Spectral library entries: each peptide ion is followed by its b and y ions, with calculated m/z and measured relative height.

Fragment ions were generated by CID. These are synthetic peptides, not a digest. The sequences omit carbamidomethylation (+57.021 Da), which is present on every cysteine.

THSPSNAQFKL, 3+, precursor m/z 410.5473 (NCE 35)
{120.061, 1}(b2++)  {132.102, 17}(y1+)  {204.136, 1}(y3++)  {212.103, 1}(b4++)  {239.114, 4}(b2+)
{255.619, 5}(b5++)  {260.197, 11}(y2+)  {268.166, 22}(y4++)  {303.684, 62}(y5++)  {312.640, 13}(b6++)
{326.146, 12}(b3+)  {348.159, 75}(b7++)  {360.706, 26}(y6++)  {404.222, 11}(y7++)  {407.265, 1}(y3+)
{412.188, 1}(b8++)  {423.199, 1}(b4+)  {452.748, 1}(y8++)  {485.723, 10}(b9++)  {496.264, 3}(y9++)
{510.231, 12}(b5+)  {535.324, 88}(y4+)  {549.770, 100}(b10++)  {606.361, 25}(y5+)  {624.274, 20}(b6+)
{695.311, 8}(b7+)  {720.404, 3}(y6+)  {807.436, 1}(y7+)  {823.369, 3}(b8+)  {970.438, 9}(b9+)

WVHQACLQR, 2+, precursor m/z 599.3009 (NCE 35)
{175.119, 3}(y1+)  {276.140, 2}(b4++)  {286.155, 4}(b2+)  {303.178, 2}(y2+)  {311.658, 1}(b5++)
{324.168, 1}(y5++)  {388.198, 2}(y6++)  {416.262, 4}(y3+)  {423.214, 13}(b3+)  {448.216, 3}(b7++)
{456.727, 100}(y7++)  {506.261, 7}(y8++)  {512.245, 6}(b8++)  {551.273, 8}(b4+)  {576.292, 16}(y4+)
{622.310, 4}(b5+)  {647.329, 20}(y5+)  {775.388, 28}(y6+)  {782.340, 2}(b6+)  {895.424, 3}(b7+)
{912.447, 18}(y7+)  {1011.515, 1}(y8+)  {1023.483, 5}(b8+)

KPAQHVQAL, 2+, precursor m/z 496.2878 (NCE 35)
{132.102, 1}(y1+)  {203.139, 5}(y2+)  {213.129, 1}(b4++)  {226.155, 3}(b2+)  {281.658, 1}(b5++)
{284.166, 1}(y5++)  {297.192, 2}(b3+)  {331.193, 12}(b6++)  {331.198, 12}(y3+)  {348.195, 1}(y6++)
{395.222, 92}(b7++)  {425.251, 3}(b4+)  {430.266, 9}(y4+)  {430.741, 100}(b8++)  {432.240, 8}(y8++)
{562.310, 9}(b5+)  {567.325, 9}(y5+)  {661.378, 27}(b6+)  {695.383, 3}(y6+)  {766.421, 5}(y7+)
{789.437, 12}(b7+)  {860.474, 2}(b8+)  {863.473, 13}(y8+)

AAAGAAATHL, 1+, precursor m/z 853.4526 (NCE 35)
{269.161, 9}(y2+)  {271.140, 1}(b4+)  {342.177, 1}(b5+)  {370.208, 16}(y3+)  {413.214, 13}(b6+)
{441.246, 11}(y4+)  {484.251, 9}(b7+)  {512.283, 14}(y5+)  {583.320, 5}(y6+)  {585.299, 22}(b8+)
{640.341, 26}(y7+)  {711.378, 27}(y8+)  {722.358, 100}(b9+)  {782.416, 5}(y9+)

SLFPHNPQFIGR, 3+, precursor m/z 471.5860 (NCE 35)
{173.116, 20}(y3++)  {175.119, 4}(y1+)  {201.123, 17}(b2+)  {232.140, 1}(y2+)  {246.650, 1}(y4++)
{291.655, 1}(b5++)  {310.679, 1}(y5++)  {345.224, 3}(y3+)  {348.192, 9}(b3+)  {359.206, 5}(y6++)
{397.203, 1}(b7++)  {416.227, 2}(y7++)  {445.245, 1}(b4+)  {461.233, 4}(b8++)  {484.757, 24}(y8++)
{492.293, 6}(y4+)  {533.283, 83}(y9++)  {582.303, 1}(b5+)  {591.309, 2}(b10++)  {606.817, 100}(y10++)
{619.819, 1}(b11++)  {620.352, 1}(y5+)  {663.359, 1}(y11++)  {696.346, 2}(b6+)  {717.404, 1}(y6+)
{793.399, 1}(b7+)  {831.447, 1}(y7+)  {921.458, 1}(b8+)  {968.506, 1}(y8+)  {1068.526, 1}(b9+)

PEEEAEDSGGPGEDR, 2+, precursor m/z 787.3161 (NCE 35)
{227.103, 8}(b2+)  {290.146, 11}(y2+)  {344.156, 1}(y7++)  {356.145, 26}(b3+)  {419.188, 3}(y3+)
{445.186, 1}(y9++)  {476.210, 3}(y4+)  {485.188, 26}(b4+)  {545.226, 1}(y11++)  {556.225, 26}(b5+)
{573.263, 47}(y5+)  {609.747, 1}(y12++)  {630.284, 39}(y6+)  {674.268, 5}(y13++)  {685.268, 32}(b6+)
{687.306, 59}(y7+)  {738.790, 6}(y14++)  {774.338, 100}(y8+)  {800.294, 48}(b7+)  {887.326, 14}(b8+)
{889.365, 84}(y9+)  {944.348, 13}(b9+)  {1001.369, 18}(b10+)  {1018.407, 70}(y10+)  {1089.444, 69}(y11+)
{1098.422, 1}(b11+)  {1155.444, 2}(b12+)  {1218.487, 34}(y12+)  {1284.486, 15}(b13+)  {1347.530, 44}(y13+)
{1399.513, 15}(b14+)  {1476.572, 4}(y14+)

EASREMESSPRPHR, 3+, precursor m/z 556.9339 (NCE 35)
{175.119, 14}(y1+)  {201.087, 1}(b2+)  {205.119, 1}(y3++)  {283.169, 1}(y4++)  {287.135, 1}(b5++)
{288.119, 1}(b3+)  {312.178, 1}(y2+)  {331.696, 3}(y5++)  {375.212, 3}(y6++)  {409.231, 13}(y3+)
{417.177, 1}(b7++)  {418.728, 85}(y7++)  {444.220, 3}(b4+)  {483.249, 7}(y8++)  {504.209, 3}(b9++)
{548.769, 13}(y9++)  {552.735, 1}(b10++)  {565.332, 1}(y4+)  {573.263, 3}(b5+)  {613.291, 11}(y10++)
{630.786, 6}(b11++)  {662.385, 7}(y5+)  {679.312, 3}(b12++)  {691.341, 2}(y11++)  {704.303, 5}(b6+)
{734.857, 4}(y12++)  {747.841, 100}(b13++)  {749.417, 2}(y6+)  {770.376, 3}(y13++)  {833.346, 34}(b7+)
{836.449, 1}(y7+)  {920.378, 2}(b8+)  {965.491, 1}(y8+)  {1007.410, 3}(b9+)  {1096.532, 1}(y9+)
{1104.463, 1}(b10+)  {1225.574, 1}(y10+)  {1260.564, 1}(b11+)  {1357.616, 1}(b12+)

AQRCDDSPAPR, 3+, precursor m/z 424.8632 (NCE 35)
{136.589, 5}(y2++)  {172.108, 1}(y3++)  {175.119, 8}(y1+)  {200.103, 6}(b2+)  {220.634, 44}(y4++)
{264.150, 10}(y5++)  {272.172, 18}(y2+)  {316.134, 2}(b5++)  {321.664, 6}(y6++)  {343.209, 13}(y3+)
{356.204, 3}(b3+)  {373.648, 26}(b6++)  {379.177, 3}(y7++)  {417.164, 100}(b7++)  {440.262, 83}(y4+)
{459.193, 6}(y8++)  {465.690, 3}(b8++)  {501.209, 17}(b9++)  {527.294, 14}(y5+)  {537.243, 29}(y9++)
{631.262, 6}(b5+)  {642.321, 2}(y6+)  {746.289, 10}(b6+)  {833.321, 19}(b7+)

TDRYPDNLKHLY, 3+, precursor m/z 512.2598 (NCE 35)
{182.081, 47}(y1+)  {187.095, 1}(b3++)  {216.616, 1}(y3++)  {217.082, 3}(b2+)  {280.663, 1}(y4++)
{295.165, 55}(y2+)  {317.153, 4}(b5++)  {337.205, 10}(y5++)  {373.183, 10}(b3+)  {374.667, 17}(b6++)
{394.227, 77}(y6++)  {431.688, 10}(b7++)  {432.224, 25}(y3+)  {488.230, 14}(b8++)  {500.267, 23}(y8++)
{536.246, 21}(b4+)  {552.278, 3}(b9++)  {560.319, 50}(y4+)  {581.798, 7}(y9++)  {620.807, 100}(b10++)
{633.299, 1}(b5+)  {673.403, 18}(y5+)  {717.362, 6}(y11++)  {748.326, 82}(b6+)  {787.446, 9}(y6+)
{862.369, 15}(b7+)  {902.473, 3}(y7+)  {975.453, 11}(b8+)  {999.526, 1}(y8+)  {1103.548, 17}(b9+)
{1240.607, 1}(b10+)

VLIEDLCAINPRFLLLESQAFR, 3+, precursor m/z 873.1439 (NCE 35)
{304.661, 1}(y5++)  {322.187, 2}(y2+)  {326.244, 2}(b3+)  {369.182, 1}(y6++)  {393.224, 2}(y3+)
{455.286, 2}(b4+)  {482.267, 1}(y8++)  {521.283, 3}(y4+)  {538.809, 1}(y9++)  {570.313, 7}(b5+)
{608.315, 12}(y5+)  {612.343, 1}(y10++)  {683.397, 9}(b6+)  {697.877, 2}(b12++)  {737.358, 16}(y6+)
{738.920, 73}(y12++)  {771.411, 4}(b13++)  {795.941, 100}(y13++)  {827.953, 8}(b14++)  {843.428, 7}(b7+)
{850.442, 11}(y7+)  {852.483, 32}(y14++)  {884.495, 4}(b15++)  {888.002, 31}(y15++)  {914.465, 12}(b8+)
{941.037, 3}(b16++)  {963.526, 10}(y8+)  {968.017, 64}(y16++)  {1005.558, 7}(b17++)  {1024.559, 19}(y17++)
{1027.549, 24}(b9+)  {1049.074, 4}(b18++)  {1076.610, 1}(y9+)  {1082.073, 37}(y18++)  {1113.104, 2}(b19++)
{1141.592, 13}(b10+)  {1146.594, 53}(y19++)  {1148.622, 11}(b20++)  {1203.136, 60}(y20++)  {1222.156, 1}(b21++)
{1223.678, 3}(y10+)  {1238.645, 1}(b11+)  {1259.678, 2}(y21++)  {1394.746, 1}(b12+)  {1541.814, 1}(b13+)
{1654.899, 1}(b14+)